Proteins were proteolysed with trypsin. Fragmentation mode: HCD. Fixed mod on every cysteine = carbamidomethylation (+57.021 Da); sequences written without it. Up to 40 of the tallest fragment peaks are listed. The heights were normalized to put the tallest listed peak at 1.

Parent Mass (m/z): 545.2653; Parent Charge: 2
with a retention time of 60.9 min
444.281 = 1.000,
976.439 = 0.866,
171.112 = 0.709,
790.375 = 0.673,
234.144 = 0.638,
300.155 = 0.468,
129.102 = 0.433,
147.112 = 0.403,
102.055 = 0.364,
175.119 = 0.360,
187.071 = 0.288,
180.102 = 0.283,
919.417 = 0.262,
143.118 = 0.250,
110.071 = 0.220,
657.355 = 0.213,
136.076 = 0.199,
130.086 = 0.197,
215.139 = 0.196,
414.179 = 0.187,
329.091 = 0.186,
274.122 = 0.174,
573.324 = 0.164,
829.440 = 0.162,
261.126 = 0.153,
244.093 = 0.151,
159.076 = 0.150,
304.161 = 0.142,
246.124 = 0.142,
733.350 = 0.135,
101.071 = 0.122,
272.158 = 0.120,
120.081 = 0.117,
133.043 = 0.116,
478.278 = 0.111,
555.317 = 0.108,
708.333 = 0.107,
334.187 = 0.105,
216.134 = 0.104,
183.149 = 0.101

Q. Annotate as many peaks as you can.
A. {"imm. E": 102.06, "y1-H2O": 129.10, "y1-NH3": 130.09, "imm. C(cam)": 133.04, "a2": 143.12, "y1": 147.11, "int GE-CO": 159.08, "b2": 171.11, "int GE": 187.07, "y2-H2O": 216.13, "y2": 234.14, "int GEG": 244.09, "a3": 272.16, "b3": 300.16, "y4": 444.28, "y5-H2O": 555.32, "y5": 573.32, "y6": 733.35, "y7": 790.38, "y8": 919.42, "y9": 976.44}

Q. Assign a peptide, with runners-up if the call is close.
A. {"LGEGCEPISK": "99%"}

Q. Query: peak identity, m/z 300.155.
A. The ion observed at m/z 300.155 is b3. It represents the first 3 residues (LGE), charge 1+.

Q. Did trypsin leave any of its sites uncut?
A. Missed sites: 0.

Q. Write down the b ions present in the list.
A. b2 and b3.